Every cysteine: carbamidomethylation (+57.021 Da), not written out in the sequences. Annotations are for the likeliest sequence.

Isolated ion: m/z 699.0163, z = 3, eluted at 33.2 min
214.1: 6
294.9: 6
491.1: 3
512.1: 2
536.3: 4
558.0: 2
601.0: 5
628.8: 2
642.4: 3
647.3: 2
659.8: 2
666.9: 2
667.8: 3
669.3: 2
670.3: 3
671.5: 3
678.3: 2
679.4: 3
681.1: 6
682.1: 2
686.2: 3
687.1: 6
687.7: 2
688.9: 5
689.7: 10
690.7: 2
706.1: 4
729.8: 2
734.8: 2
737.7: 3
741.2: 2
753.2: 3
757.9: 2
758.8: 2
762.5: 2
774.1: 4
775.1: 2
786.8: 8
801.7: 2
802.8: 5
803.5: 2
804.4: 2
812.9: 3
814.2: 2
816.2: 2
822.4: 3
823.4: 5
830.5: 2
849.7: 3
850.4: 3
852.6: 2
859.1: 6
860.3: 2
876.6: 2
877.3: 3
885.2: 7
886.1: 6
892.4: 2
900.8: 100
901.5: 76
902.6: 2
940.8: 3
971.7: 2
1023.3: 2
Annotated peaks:
ion	m/z
b4	491.1
y11(2+)	669.3
y16(2+)	900.8
Top hit: FM(ox)PVGPISYYEAGQTKYK (90%)
PTMs: oxidation on M2; Error: +6.6 ppm; Matched intensity: 28%; Cleavages seen: 3 of 17; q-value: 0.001; Organism: Trichococcus patagoniensis

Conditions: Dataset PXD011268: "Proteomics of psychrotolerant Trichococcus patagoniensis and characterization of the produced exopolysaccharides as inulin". The analysed material came from Trichococcus patagoniensis. Sample details: strain: DSM 18806T; material: cells; treatment: growth at 0 °C; extract: French press lysate, in-gel tryptic digest; fraction: gel slice d. Digestion was done with trypsin. The peptide ions were fragmented by CID; the mass spectrometer was LTQ Orbitrap. Fragment masses are of low resolution, good to about 0.5 m/z.